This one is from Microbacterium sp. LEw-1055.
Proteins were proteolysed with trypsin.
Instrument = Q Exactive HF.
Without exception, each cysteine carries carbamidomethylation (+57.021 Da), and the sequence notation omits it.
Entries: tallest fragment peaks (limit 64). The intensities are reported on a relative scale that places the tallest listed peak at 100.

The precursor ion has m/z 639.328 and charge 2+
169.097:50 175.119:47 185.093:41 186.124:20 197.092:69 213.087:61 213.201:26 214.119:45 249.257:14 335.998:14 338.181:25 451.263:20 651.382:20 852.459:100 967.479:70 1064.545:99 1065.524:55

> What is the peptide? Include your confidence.
VNPDSNSLLYR, probability 99%

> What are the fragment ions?
175.119	y1
338.181	y2
451.263	y3
651.382	y5
852.459	y7
967.479	y8
1064.545	y9
214.119	b2
197.092	b2-17
186.124	a2
185.093	internal-PD-28
213.087	internal-PD

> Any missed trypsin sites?
Zero missed sites.

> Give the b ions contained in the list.
b2.